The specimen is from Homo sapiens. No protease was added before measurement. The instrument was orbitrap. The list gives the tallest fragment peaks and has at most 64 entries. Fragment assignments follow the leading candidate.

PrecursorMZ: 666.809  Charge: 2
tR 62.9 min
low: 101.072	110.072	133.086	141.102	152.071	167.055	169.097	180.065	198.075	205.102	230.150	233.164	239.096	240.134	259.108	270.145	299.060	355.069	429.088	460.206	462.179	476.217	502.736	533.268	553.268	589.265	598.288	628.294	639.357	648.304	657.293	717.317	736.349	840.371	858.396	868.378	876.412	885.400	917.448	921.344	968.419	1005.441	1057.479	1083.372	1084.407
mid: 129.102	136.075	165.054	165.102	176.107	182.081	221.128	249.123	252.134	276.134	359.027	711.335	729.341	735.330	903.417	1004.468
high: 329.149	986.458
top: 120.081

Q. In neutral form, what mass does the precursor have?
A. Subtract 1.00728 from the m/z and multiply the result by 2: 1331.603 Da.

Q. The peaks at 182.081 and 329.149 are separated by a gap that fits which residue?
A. The gap is 147.068, which matches phenylalanine (F), residue mass 147.068.

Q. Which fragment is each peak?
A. [(182.081, "y1 +Y"), (329.149, "y2 +F"), (598.288, "y5 +PAT"), (1057.479, "y9"), (276.134, "b2 +FQ"), (533.268, "b4 +KE"), (648.304, "b5 +D"), (735.330, "b6 +S"), (903.417, "b8 +PA"), (1004.468, "b9 +T"), (502.736, "b9^2+"), (259.108, "b2-NH3"), (717.317, "b6-H2O"), (885.400, "b8-H2O"), (986.458, "b9-H2O"), (141.102, "internal PA-CO"), (169.097, "internal PA"), (221.128, "internal TF-CO"), (249.123, "internal TF"), (252.134, "internal PAT-H2O"), (270.145, "internal PAT"), (460.206, "internal KEDS"), (101.072, "imm. Q"), (120.081, "imm. F"), (136.075, "imm. Y")]

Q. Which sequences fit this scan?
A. FQKEDSPATFY
Match confidence: almost certain

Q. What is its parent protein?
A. Ubiquitin carboxyl-terminal hydrolase 33 (USP33, Q8TEY7), residues 838 to 848.

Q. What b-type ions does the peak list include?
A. b2, b4, b5, b6, b8 and b9.

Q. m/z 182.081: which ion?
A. At m/z 182.081: y1, corresponding to the last residue (Y), charge 1+.

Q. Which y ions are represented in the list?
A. y1, y2, y5 and y9.